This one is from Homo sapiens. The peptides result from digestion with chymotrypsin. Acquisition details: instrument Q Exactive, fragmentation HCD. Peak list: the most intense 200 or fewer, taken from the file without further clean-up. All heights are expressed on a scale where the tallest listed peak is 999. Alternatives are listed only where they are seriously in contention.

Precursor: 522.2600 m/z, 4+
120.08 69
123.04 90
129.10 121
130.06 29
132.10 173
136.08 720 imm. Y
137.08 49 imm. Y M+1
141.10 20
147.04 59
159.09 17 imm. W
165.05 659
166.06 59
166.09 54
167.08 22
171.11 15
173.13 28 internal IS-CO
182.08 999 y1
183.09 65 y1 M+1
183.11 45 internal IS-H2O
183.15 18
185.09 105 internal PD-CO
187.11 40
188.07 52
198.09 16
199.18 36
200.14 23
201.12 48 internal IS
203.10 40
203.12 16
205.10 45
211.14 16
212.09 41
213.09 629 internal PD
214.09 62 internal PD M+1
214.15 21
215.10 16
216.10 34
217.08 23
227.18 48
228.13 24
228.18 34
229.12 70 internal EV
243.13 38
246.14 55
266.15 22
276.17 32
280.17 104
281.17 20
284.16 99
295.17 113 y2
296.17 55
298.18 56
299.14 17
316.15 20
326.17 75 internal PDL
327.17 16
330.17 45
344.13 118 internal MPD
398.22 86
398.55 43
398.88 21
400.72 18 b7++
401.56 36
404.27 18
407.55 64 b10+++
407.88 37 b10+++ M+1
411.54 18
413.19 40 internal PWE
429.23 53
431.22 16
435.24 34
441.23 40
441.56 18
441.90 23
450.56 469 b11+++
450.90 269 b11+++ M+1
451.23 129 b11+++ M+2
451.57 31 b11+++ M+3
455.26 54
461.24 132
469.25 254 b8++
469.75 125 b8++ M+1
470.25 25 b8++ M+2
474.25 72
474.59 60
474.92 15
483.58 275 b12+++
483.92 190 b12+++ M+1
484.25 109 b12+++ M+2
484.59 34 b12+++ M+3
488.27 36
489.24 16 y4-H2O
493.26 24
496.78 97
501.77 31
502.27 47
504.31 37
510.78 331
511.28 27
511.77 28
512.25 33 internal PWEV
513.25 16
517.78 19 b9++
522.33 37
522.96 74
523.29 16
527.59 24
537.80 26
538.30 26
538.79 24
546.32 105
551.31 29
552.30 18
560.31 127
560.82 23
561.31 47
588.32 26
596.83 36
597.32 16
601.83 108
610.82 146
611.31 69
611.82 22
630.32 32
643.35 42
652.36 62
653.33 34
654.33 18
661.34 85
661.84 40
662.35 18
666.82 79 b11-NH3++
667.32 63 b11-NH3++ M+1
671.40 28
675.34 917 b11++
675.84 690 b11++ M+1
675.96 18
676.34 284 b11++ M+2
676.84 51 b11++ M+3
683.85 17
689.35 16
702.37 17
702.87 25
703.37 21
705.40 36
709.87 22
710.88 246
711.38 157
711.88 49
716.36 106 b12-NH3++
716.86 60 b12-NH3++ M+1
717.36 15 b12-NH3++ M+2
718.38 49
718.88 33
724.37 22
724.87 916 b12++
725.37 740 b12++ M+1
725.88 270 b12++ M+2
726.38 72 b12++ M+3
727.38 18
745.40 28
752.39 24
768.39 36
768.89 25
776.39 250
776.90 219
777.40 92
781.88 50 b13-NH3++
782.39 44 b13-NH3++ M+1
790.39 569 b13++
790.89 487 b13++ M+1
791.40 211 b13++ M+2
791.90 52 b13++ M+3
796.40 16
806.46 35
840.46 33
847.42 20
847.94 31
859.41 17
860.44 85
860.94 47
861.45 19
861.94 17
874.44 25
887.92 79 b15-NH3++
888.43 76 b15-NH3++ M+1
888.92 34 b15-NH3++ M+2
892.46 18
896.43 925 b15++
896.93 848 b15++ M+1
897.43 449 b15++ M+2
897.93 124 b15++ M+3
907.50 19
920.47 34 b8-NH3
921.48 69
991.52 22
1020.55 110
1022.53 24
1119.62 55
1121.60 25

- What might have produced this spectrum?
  {"RGTISREHPWEVMPDLY": "99%"}

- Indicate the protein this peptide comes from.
  Small ribosomal subunit protein uS2B (RPSA2, A0A8I5KQE6), residues 186 to 202 (other genes whose proteins hold it: 1).